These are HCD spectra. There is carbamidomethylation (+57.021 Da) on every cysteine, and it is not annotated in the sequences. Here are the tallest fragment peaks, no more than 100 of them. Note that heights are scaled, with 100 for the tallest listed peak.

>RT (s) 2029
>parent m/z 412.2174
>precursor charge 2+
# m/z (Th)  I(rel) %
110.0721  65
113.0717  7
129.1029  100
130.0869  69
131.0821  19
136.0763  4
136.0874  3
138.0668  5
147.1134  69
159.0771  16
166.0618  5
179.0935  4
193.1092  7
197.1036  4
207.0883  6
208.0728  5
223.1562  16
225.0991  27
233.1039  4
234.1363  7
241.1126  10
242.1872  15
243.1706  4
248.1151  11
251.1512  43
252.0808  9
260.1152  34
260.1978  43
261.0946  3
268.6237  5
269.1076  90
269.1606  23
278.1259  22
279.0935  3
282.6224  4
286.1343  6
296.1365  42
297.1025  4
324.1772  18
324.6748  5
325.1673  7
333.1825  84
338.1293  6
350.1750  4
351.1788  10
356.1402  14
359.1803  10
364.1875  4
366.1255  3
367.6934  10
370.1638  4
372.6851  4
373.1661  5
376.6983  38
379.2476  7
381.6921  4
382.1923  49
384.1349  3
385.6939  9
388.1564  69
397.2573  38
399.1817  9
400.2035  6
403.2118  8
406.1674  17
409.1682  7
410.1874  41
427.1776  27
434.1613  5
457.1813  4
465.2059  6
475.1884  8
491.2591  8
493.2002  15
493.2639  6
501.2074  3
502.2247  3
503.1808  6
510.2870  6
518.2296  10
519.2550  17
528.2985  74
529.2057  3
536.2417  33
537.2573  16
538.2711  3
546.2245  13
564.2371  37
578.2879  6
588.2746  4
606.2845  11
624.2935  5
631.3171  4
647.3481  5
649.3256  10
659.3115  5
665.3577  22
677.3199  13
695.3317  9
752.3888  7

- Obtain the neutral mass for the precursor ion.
  822.420 Da, i.e. (m/z − 1.00728) × 2.

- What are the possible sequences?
  ASHMHLK
Reliability: confident

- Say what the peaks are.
  110.0721 → imm(H)
129.1029 → y1-H2O
130.0869 → y1-NH3
131.0821 → a2
147.1134 → y1
159.0771 → b2
197.1036 → internal-SH-CO
207.0883 → internal-SH-H2O
223.1562 → internal-HL-CO
225.0991 → internal-SH
241.1126 → internal-HM-CO
242.1872 → y2-H2O
243.1706 → y2-NH3
251.1512 → internal-HL
260.1978 → y2
269.1076 → internal-HM
278.1259 → b3-H2O
282.6224 → b5++
296.1365 → b3
333.1825 → y5++
338.1293 → internal-SHM-H2O
356.1402 → internal-SHM
367.6934 → y6-H2O++
376.6983 → y6++
379.2476 → y3-H2O
382.1923 → internal-MHL
397.2573 → y3
399.1817 → a4
403.2118 → p-H2O++
406.1674 → internal-HMH
409.1682 → b4-H2O
427.1776 → b4
493.2002 → internal-SHMH
510.2870 → y4-H2O
519.2550 → internal-HMHL
528.2985 → y4
536.2417 → a5
546.2245 → b5-H2O
564.2371 → b5
649.3256 → a6
659.3115 → b6-H2O
665.3577 → y5
677.3199 → b6
752.3888 → y6

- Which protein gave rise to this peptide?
  Protein Wnt-3a (WNT3A, P56704), residues 196 to 202.

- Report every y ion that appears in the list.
  y1, y2, y3, y4, y5 and y6.